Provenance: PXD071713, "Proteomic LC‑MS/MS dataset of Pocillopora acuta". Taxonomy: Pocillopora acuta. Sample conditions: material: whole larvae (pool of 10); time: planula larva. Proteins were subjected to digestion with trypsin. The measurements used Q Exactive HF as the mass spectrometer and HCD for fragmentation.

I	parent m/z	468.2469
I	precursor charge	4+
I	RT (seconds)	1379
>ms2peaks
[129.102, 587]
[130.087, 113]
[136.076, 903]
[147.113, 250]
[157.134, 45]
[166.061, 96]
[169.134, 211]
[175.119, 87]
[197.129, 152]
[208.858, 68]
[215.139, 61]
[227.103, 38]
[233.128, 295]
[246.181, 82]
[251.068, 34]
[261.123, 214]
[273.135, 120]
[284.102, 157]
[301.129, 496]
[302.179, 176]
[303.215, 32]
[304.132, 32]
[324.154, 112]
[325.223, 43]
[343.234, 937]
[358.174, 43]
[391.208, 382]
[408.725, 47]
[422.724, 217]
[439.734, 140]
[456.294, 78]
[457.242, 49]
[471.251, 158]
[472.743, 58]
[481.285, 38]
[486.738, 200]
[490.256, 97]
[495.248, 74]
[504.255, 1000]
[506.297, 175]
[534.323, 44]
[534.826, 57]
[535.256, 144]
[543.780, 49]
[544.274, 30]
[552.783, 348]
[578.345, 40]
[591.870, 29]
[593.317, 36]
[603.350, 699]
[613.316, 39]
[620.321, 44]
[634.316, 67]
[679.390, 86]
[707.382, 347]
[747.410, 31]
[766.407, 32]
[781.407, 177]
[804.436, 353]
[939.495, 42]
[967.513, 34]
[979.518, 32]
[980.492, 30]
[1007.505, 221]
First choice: YHGVRPAPEPYPYPVK
Estimated confidence: 0.99
PTMs: none
Elemental formula: C90H128N22O22
Precursor error: +0.6 ppm
Intensity explained: 78%
Bond coverage: 12 of 15
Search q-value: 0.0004
Residues whose order the peaks leave open: Y1-H2, G3-V4, P6-A7
Marked peaks: b(9)²⁺ 504.255; y(3) 343.234; imm(Y) 136.076; y(5) 603.350; y(1)-H2O 129.102; b(2) 301.129; b(7)²⁺ 391.208; b(10)²⁺ 552.783; y(12)²⁺ 707.382; int. PY-CO 233.128; y(1) 147.113; b(9) 1007.505; int. PY 261.123; int. PV-CO 169.134; b(7) 781.407; y(5)²⁺ 302.179; y(4) 506.297; int. PV 197.129; b(8)²⁺ 439.734; a(2) 273.135; y(1)-NH3 130.087; int. PEP 324.154; y(2) 246.181; b(9)-H2O²⁺ 495.248; b(11)²⁺ 634.316; int. PYPV 457.242; b(10)-H2O²⁺ 543.780; y(11)-H2O²⁺ 620.321; y(3)-H2O 325.223; int. PYP 358.174; b(5) 613.316; int. PE 227.103; y(6) 766.407; b(10)-NH3²⁺ 544.274